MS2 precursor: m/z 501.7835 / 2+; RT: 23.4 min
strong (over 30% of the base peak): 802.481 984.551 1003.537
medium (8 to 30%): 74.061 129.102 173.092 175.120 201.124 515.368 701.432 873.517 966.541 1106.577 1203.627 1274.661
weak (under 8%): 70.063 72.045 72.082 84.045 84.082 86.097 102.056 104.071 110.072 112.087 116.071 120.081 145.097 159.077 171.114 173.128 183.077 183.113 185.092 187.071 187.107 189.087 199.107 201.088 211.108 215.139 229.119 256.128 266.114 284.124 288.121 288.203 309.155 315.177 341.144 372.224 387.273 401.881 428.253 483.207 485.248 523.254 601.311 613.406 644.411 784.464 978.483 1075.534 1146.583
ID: EATGEKVLR
Posterior probability: 0.99
Calculated mass: 1001.5506 Da
Precursor mass error: +1.9 ppm
Backbone bonds with an ion: 8 of 8
From protein: Protein UXT (UXT, Q9UBK9)
Position in protein: 11-19
Taxon: Homo sapiens
Order not fixed by the main ion series: none
Peak annotations: 72.08 V immonium; 74.06 T immonium; 84.05 E-H2O immonium; 84.08 K-NH3 immonium; 86.10 L/I immonium; 102.06 a1; 112.09 R-NH3 immonium; 173.09 a2; 175.12 y1; 183.08 b2-H2O; 201.09 b2; 284.12 b3-H2O; 288.12 TGE internal; 288.20 y2; 341.14 b4-H2O; 387.27 y3; 428.25 y8-H2O(2+); 515.37 y4; 644.41 y5; 701.43 y6; 784.46 y7-H2O; 802.48 y7; 873.52 y8

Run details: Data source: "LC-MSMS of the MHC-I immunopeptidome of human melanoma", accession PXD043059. Species: Homo sapiens. Conditions of this sample: extract: MHC class I immunoprecipitated peptides. No protease was added before measurement. Instrument: orbitrap.